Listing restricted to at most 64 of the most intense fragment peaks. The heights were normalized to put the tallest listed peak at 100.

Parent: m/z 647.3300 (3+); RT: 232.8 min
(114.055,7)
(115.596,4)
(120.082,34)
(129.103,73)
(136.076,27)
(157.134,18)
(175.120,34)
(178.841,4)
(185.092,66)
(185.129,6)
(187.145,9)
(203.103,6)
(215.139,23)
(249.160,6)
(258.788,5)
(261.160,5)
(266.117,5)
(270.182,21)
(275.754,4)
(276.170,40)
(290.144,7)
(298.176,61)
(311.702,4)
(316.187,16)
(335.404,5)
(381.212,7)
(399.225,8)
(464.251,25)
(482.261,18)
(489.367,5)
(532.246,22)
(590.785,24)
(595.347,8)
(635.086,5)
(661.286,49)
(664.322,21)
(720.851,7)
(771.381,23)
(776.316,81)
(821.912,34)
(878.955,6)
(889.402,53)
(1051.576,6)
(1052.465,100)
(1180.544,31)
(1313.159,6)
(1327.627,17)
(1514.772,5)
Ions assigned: y1 +R = 175.120, y2 +D = 290.144, y4 +NQ = 532.246, y5 +E = 661.286, y6 +D = 776.316, y7 +I = 889.402, y8 +Y = 1052.465, y9 +K = 1180.544, y9^2+ = 590.785, y10 +F = 1327.627, y10^2+ = 664.322, y11^2+ +L = 720.851, y12^2+ +T = 771.381, y13^2+ +T = 821.912, b1 +[Acetyl]-A = 114.055, b2 +A = 185.092, b3 +L = 298.176, b4 +T = 399.225, b9 = 1051.576, b4-H2O = 381.212, b5-H2O = 482.261, b6-H2O = 595.347, a3 = 270.182, internal AL-CO = 157.134, internal AL = 185.129, internal LT-CO = 187.145, internal TT = 203.103, internal LT = 215.139, internal LF = 261.160, internal FK = 276.170, internal LTT = 316.187, F immonium = 120.082, Y immonium = 136.076
Candidate: [Acetyl]-AALTTLFKYIDENQDR (prob. 0.99)
Modified residues: acetylation on the N-terminus; Molecular formula: C86H134N22O29; Calculated mass: 1938.9687 Da; Share of listed intensity explained: 85%; Bond coverage: 14 of 15; Protein match: Cytosolic non-specific dipeptidase (CNDP2, Q96KP4); Location: 2-17; Precursor neutral mass: 1938.968 Da

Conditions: The sample under study is from Homo sapiens. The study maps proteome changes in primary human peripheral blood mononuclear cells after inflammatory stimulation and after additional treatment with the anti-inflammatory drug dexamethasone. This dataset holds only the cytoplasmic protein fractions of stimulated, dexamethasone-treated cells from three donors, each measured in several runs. Sample details: material: peripheral blood mononuclear cells; treatment: inflammatory stimulation plus dexamethasone; extract: cytoplasmic proteins. Digestion was done with trypsin. Precursor fragmentation: HCD.